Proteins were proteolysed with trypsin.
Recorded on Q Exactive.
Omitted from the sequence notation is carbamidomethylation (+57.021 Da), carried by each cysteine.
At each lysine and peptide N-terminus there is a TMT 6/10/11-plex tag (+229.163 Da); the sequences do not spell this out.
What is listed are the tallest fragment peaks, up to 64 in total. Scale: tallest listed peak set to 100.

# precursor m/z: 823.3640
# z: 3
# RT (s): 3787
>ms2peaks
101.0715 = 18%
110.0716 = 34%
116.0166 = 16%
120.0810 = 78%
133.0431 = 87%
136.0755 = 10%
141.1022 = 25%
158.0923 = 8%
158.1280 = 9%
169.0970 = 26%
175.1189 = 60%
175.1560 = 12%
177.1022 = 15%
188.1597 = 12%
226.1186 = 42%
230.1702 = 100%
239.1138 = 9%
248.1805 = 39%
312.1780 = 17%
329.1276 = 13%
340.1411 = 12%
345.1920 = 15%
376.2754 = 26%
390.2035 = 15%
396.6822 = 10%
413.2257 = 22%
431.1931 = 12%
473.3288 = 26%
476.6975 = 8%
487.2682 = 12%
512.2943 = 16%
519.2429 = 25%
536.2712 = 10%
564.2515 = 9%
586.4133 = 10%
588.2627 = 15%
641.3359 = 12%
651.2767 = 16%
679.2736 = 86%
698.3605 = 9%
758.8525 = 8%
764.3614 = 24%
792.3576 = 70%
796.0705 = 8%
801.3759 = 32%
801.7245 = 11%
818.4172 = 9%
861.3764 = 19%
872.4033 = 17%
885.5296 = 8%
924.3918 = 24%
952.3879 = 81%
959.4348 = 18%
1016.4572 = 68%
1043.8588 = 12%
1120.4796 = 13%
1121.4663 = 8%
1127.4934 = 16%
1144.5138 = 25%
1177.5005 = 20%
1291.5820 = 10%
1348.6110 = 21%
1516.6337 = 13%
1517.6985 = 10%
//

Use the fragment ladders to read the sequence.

The 3+ precursor ion, m/z 823.3640, has neutral mass 2467.070 Da.

The y series is read from the C-terminus and starts from water plus a proton (19.018):
y1 175.1189: +156.1011 = R
y2 312.1780: +137.0591 = H
y3 413.2257: +101.0477 = T
y4 512.2943: +99.0686 = V
y5 641.3359: +129.0416 = E
y7 872.4033: +231.0674 = a gap, perhaps A + C(+57.02)
y8 959.4348: +87.0315 = S
y9 1016.4572: +57.0224 = G
y10 1144.5138: +128.0566 = Q
y11 1291.5820: +147.0682 = F
y12 1348.6110: +57.0290 = G
Intact peptide (MH+) less the final y ion: 1119.47 = a stretch of undetermined residues

b series read N-terminus first; origin at a proton (1.007):
b1 390.2035: +389.1962 = C(+57.02) with the terminal +229.16
b2 519.2429: +129.0394 = E
b3 679.2736: +160.0307 = C(+57.02)
b4 792.3576: +113.0840 = L/I
b5 952.3879: +160.0303 = C(+57.02)
b7 1120.4796: +168.0917 = a gap, perhaps A + P
b8 1177.5005: +57.0209 = G

What the steps support is CECLC<gap 168.0917>GFQGS<gap 231.0674>EVTHR; they leave the rest open. Leu and Ile weigh the same, so both are written L.

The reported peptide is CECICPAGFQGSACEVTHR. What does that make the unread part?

168.0917: PA, 168.090 by calculation
231.0674: AC(+57.02), 231.068 by calculation
Total: 2467.070 Da calculated, 2467.070 Da from the precursor.

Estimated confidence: very strong, 99%
Ion assignments: imm Q = 101.0715 | imm H = 110.0716 | imm F = 120.0810 | imm C(cam) = 133.0431 | PA-CO internal = 141.1022 | y1-NH3 = 158.0923 | PA internal = 169.0970 | y1 = 175.1189 | PAG internal = 226.1186 | tag ion = 230.1702 | TH internal = 239.1138 | y2 = 312.1780 | CPA internal = 329.1276 | b1 = 390.2035 | y3 = 413.2257 | y4 = 512.2943 | b2 = 519.2429 | y10-NH3++ = 564.2515 | y5 = 641.3359 | a3 = 651.2767 | b3 = 679.2736 | y14++ = 758.8525 | a4 = 764.3614 | b4 = 792.3576 | y7 = 872.4033 | a5 = 924.3918 | b5 = 952.3879 | y8 = 959.4348 | y9 = 1016.4572 | b7 = 1120.4796 | y10-NH3 = 1127.4934 | y10 = 1144.5138 | b8 = 1177.5005 | y11 = 1291.5820 | y12 = 1348.6110